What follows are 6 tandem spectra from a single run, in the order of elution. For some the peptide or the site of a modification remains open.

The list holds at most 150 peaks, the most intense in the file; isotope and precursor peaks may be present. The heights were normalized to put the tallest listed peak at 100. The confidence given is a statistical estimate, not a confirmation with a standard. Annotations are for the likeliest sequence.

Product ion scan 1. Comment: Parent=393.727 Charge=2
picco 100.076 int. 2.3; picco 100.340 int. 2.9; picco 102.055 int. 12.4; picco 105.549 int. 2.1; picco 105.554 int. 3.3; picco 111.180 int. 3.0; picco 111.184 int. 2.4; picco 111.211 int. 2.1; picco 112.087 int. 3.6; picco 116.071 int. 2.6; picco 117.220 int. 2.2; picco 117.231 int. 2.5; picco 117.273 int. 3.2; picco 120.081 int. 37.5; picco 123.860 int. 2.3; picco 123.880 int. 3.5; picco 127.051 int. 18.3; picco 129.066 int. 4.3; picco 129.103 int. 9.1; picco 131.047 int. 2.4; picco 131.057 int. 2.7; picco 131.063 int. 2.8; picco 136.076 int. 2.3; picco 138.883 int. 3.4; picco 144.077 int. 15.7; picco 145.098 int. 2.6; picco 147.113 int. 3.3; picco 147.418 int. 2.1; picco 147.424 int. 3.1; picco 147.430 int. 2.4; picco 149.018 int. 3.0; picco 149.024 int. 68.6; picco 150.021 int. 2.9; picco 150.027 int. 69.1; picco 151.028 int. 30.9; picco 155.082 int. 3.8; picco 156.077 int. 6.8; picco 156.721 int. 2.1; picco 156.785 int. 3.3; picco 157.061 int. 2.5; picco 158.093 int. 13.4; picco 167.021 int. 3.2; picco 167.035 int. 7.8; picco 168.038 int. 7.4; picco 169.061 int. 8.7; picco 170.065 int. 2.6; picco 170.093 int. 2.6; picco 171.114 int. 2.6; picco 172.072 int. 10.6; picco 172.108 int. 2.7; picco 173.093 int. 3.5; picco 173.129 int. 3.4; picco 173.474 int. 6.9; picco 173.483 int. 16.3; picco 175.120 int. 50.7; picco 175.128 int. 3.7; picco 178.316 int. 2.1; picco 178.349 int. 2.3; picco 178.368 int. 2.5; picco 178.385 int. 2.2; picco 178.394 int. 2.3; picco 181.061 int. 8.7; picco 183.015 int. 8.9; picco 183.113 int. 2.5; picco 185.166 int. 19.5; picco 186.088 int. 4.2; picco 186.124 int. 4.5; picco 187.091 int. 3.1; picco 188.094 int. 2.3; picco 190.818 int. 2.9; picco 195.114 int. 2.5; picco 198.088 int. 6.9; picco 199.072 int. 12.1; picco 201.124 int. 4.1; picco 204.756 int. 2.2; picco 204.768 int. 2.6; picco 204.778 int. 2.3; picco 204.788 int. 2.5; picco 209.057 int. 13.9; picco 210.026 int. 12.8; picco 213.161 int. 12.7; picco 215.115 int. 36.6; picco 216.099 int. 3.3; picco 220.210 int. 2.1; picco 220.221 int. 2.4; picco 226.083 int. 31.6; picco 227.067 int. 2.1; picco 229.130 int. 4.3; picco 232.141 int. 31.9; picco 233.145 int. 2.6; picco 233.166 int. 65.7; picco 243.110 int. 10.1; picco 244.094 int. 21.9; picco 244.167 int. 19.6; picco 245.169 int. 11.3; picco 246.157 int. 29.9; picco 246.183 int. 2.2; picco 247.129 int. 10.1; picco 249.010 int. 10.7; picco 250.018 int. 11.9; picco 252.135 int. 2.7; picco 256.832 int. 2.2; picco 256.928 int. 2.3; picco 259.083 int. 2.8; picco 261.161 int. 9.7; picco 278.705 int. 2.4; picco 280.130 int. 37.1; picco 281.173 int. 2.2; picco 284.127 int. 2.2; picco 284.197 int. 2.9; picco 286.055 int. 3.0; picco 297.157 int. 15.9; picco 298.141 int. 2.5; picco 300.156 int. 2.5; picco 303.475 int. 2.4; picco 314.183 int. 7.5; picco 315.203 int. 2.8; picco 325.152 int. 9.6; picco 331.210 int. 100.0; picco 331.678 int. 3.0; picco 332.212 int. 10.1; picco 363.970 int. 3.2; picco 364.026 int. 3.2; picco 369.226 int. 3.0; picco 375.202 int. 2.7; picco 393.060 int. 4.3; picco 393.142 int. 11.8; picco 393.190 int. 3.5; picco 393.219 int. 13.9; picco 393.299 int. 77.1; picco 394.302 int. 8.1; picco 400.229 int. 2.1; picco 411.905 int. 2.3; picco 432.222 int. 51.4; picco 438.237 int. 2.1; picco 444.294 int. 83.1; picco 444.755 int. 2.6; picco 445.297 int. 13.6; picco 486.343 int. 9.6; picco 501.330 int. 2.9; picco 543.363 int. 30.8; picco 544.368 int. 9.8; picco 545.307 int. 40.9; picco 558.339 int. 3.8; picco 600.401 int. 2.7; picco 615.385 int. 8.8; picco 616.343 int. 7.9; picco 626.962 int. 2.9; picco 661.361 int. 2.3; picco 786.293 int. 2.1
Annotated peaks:
| m/z | ion |
|---|---|
| 102.055 | a1 |
| 112.087 | immonium R-NH3 |
| 158.093 | y1-NH3 |
| 175.120 | y1 |
| 215.115 | y2-NH3 |
| 216.099 | a2 |
| 226.083 | b2-H2O |
| 227.067 | b2-NH3 |
| 232.141 | y2 |
| 233.145 | y2 isotope |
| 244.094 | b2 |
| 314.183 | y3-NH3 |
| 325.152 | b3-H2O |
| 331.210 | y3 |
| 332.212 | y3 isotope |
| 438.237 | b4-H2O |
| 444.294 | y4 |
| 445.297 | y4 isotope |
| 543.363 | y5 |
| 544.368 | y5 isotope |
Best hit: ENVIVGR
Probability correct: 0.80

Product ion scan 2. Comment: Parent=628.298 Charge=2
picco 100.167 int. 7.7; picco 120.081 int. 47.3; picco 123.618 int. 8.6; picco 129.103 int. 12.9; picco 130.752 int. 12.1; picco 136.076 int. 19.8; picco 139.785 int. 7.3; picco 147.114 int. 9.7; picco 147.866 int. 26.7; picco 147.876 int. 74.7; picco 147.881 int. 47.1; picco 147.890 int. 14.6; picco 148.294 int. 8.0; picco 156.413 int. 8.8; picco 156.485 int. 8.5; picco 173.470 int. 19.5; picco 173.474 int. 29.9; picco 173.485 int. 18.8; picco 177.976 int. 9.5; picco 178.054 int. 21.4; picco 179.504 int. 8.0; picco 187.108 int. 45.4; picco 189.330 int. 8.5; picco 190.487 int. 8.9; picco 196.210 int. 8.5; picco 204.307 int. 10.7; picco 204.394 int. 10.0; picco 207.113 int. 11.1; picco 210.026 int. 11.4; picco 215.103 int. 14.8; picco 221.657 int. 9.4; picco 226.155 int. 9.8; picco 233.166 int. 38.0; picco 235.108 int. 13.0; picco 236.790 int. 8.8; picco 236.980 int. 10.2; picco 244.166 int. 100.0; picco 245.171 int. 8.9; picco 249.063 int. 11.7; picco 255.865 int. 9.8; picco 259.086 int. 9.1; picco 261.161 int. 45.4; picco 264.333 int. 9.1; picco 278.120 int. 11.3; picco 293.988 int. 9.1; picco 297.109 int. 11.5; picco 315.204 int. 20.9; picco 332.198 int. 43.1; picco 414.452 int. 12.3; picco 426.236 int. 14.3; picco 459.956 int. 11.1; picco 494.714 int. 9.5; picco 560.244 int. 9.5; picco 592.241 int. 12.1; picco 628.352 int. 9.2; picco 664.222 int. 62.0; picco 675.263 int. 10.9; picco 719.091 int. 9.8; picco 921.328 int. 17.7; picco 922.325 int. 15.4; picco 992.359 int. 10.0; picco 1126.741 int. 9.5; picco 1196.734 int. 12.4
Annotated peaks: -
Best hit: not identified

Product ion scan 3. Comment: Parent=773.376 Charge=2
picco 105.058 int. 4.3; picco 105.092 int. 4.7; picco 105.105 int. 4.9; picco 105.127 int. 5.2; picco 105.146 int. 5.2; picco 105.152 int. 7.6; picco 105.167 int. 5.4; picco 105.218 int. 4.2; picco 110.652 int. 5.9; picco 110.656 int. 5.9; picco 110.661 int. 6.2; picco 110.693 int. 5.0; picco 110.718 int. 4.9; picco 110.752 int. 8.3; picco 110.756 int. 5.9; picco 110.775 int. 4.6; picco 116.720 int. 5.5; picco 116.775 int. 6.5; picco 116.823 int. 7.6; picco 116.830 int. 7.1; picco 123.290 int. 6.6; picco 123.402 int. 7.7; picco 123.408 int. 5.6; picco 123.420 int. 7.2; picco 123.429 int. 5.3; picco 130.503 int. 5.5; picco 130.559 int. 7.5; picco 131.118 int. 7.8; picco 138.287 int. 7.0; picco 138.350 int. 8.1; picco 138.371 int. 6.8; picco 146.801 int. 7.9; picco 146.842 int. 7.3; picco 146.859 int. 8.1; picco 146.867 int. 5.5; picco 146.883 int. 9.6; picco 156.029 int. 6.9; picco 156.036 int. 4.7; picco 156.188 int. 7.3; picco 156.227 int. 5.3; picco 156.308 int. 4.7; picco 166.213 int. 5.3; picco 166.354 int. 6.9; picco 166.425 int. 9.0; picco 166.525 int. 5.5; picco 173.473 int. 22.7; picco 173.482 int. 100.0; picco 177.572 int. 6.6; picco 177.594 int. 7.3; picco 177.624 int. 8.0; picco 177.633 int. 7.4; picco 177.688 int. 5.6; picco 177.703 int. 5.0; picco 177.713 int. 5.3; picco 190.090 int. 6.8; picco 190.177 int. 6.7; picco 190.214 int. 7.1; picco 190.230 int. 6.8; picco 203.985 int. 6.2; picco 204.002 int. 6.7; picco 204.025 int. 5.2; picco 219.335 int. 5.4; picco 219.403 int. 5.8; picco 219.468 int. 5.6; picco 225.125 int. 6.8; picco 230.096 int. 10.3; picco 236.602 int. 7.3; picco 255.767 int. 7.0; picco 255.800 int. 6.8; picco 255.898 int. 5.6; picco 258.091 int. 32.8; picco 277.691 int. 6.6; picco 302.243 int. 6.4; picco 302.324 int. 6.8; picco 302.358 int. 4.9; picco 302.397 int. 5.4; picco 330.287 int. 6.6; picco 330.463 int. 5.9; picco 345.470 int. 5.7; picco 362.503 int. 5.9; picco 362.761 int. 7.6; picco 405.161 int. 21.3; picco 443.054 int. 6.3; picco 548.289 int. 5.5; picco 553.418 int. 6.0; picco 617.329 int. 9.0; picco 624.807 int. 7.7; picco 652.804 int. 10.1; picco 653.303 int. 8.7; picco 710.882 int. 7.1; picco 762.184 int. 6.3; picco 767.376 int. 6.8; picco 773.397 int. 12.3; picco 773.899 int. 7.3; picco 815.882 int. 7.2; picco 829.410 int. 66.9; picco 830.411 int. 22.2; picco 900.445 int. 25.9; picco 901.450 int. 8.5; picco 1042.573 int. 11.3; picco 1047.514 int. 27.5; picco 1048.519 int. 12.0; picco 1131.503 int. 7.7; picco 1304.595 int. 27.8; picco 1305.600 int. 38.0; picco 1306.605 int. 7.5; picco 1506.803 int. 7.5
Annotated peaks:
| m/z | ion |
|---|---|
| 225.125 | b2-NH3 |
| 617.329 | y5 |
| 652.804 | y11^2 |
| 653.303 | y11^2 isotope |
| 829.410 | y7 |
| 830.411 | y7 isotope |
| 900.445 | y8 |
| 901.450 | y8 isotope |
| 1047.514 | y9 |
| 1048.519 | y9 isotope |
| 1304.595 | y11 |
| 1305.600 | y11 isotope |
| 1306.605 | y11 2nd isotope |
Best hit: LQPC(+57.02)FAPDEIEAR
Probability correct: 0.75

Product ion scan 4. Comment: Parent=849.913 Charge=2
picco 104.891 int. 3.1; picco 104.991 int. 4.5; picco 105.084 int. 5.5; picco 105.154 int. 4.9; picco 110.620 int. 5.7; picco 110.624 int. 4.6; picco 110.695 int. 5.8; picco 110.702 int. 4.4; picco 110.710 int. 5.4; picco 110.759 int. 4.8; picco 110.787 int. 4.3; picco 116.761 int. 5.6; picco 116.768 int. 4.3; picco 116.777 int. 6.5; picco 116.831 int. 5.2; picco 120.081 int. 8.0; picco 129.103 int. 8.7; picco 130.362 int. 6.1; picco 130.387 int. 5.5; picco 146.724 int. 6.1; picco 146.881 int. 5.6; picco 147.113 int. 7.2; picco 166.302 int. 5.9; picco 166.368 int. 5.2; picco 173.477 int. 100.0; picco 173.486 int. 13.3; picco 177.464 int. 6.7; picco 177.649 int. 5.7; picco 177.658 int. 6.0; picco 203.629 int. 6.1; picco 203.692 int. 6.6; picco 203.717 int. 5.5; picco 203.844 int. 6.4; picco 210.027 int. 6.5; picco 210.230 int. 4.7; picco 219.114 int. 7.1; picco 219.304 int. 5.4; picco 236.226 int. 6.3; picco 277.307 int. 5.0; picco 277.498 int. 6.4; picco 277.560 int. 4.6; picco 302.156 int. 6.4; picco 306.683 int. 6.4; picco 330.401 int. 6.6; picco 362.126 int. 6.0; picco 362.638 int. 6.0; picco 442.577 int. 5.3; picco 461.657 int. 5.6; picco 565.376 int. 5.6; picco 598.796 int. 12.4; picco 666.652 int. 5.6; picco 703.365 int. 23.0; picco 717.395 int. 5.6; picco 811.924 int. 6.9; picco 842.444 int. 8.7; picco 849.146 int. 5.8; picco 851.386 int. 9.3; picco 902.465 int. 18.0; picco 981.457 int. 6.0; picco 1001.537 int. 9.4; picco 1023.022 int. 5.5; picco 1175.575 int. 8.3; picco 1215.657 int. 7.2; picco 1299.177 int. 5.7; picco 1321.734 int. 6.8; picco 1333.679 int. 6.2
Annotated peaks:
| m/z | ion |
|---|---|
| 120.081 | immonium F |
| 129.103 | y1-H2O |
| 147.113 | y1 |
| 902.465 | b7 |
Best hit: AYFNRHLNNC(+57.02)VYK
Probability correct: 0.55

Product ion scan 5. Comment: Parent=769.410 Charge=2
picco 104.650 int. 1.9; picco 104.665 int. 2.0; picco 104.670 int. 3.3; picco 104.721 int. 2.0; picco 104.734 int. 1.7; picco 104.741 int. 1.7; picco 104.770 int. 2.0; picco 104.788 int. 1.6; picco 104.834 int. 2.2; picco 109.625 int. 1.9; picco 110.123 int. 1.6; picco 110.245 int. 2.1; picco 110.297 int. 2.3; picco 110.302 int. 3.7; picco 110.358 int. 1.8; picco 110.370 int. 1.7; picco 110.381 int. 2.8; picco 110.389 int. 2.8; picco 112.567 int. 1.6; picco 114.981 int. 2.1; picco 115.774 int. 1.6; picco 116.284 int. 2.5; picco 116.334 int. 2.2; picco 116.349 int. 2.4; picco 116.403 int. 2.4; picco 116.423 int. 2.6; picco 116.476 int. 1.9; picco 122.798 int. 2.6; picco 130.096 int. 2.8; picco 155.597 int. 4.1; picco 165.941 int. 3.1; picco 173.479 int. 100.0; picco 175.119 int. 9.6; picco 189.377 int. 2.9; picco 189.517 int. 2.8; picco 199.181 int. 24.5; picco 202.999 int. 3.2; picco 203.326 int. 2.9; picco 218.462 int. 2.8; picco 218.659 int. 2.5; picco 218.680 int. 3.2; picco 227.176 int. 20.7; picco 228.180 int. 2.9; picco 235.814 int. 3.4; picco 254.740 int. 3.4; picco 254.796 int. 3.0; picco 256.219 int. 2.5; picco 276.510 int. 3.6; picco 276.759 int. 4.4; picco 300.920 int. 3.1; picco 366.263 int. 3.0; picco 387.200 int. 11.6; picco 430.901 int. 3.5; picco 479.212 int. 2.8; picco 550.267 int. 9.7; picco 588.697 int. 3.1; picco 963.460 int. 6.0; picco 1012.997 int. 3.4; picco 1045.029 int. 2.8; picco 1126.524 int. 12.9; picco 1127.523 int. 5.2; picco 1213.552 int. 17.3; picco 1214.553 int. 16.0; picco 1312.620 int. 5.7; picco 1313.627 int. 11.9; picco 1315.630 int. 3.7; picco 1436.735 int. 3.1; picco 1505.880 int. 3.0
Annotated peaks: -
Best hit: unknown

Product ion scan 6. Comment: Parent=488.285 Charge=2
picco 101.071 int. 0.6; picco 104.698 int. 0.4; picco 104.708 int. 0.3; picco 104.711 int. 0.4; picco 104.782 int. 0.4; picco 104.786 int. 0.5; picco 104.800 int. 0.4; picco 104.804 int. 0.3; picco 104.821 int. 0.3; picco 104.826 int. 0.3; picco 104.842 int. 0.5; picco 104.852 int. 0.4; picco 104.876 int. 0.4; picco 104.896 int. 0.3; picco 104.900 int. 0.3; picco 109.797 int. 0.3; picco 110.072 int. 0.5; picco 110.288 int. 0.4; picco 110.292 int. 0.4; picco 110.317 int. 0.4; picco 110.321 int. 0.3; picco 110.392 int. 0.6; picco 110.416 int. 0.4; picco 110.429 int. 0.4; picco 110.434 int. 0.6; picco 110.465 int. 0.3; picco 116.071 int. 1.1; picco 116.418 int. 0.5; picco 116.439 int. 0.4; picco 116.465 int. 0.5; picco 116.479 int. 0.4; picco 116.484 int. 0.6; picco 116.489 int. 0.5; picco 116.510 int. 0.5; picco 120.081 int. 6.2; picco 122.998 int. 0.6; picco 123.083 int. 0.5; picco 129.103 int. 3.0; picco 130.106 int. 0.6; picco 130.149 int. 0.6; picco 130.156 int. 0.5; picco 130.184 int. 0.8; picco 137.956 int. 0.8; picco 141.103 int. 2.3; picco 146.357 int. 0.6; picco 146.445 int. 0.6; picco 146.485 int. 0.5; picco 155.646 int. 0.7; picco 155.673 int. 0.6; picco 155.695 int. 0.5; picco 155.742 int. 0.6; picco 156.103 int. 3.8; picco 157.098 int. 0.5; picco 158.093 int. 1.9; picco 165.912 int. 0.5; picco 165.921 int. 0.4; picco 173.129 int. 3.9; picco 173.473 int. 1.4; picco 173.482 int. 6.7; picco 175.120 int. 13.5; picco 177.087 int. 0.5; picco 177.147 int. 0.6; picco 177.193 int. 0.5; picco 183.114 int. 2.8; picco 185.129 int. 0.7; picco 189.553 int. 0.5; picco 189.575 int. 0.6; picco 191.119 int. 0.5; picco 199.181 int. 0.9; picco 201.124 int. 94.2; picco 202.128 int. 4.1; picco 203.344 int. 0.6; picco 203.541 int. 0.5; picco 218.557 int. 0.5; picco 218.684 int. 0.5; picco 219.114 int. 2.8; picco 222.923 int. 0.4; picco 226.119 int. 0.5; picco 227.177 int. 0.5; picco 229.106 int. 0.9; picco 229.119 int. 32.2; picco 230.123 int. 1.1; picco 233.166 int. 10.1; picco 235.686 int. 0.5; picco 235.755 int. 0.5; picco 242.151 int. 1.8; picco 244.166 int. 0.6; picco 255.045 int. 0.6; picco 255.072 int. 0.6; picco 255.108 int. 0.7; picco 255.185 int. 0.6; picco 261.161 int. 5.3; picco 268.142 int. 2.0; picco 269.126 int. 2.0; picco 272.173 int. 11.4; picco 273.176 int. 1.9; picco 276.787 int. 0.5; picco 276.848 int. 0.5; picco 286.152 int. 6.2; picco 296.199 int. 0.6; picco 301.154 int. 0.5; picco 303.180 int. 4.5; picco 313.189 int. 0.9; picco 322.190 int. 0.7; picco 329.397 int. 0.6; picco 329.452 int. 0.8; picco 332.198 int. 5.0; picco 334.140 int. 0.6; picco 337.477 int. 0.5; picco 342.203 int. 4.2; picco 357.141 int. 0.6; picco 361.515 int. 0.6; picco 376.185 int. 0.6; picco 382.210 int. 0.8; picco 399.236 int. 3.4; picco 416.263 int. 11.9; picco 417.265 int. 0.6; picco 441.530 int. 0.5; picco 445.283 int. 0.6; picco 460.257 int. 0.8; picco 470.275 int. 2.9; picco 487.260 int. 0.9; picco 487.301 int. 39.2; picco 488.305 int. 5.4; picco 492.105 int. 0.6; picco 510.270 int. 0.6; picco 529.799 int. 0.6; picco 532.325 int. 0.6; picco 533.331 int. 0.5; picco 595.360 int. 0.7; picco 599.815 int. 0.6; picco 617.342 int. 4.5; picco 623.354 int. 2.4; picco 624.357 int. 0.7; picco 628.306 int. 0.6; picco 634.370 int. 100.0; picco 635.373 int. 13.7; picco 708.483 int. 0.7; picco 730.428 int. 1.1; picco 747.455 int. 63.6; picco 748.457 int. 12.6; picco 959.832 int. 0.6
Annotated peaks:
| m/z | ion |
|---|---|
| 101.071 | immonium Q |
| 120.081 | immonium F |
| 158.093 | y1-NH3 |
| 175.120 | y1 |
| 185.129 | internal AL |
| 191.119 | internal FA-CO |
| 199.181 | internal II-CO |
| 201.124 | a2 |
| 202.128 | a2 isotope |
| 219.114 | internal FA |
| 227.177 | internal II |
| 229.119 | b2 |
| 230.123 | b2 isotope |
| 233.166 | internal IF-CO |
| 242.151 | internal LQ |
| 261.161 | internal IF |
| 286.152 | y2-NH3 |
| 303.180 | y2 |
| 313.189 | internal ALQ |
| 332.198 | internal IFA |
| 342.203 | b3 |
| 399.236 | y3-NH3 |
| 416.263 | y3 |
| 417.265 | y3 isotope |
| 445.283 | internal IIFA |
| 460.257 | internal FALQ |
| 470.275 | y4-NH3 |
| 617.342 | y5-NH3 |
| 634.370 | y5 |
| 635.373 | y5 isotope |
| 730.428 | y6-NH3 |
| 747.455 | y6 |
| 748.457 | y6 isotope |
Best hit: DIIFALQR
Probability correct: 0.75

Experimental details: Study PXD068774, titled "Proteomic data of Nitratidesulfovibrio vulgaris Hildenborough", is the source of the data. Species sampled: Nitratidesulfovibrio vulgaris str. Hildenborough. Sample details: strain: Hildenborough DSM 644; material: whole cell pellet; treatment: no sulfamethoxazole; dose: 0 µM; medium: hydrogen, acetate, sulfate; time: day 31, late stationary phase; extract: tryptic digest of crude extract. The peptides result from digestion with trypsin. Fragmentation by HCD; spectra measured on Orbitrap Fusion.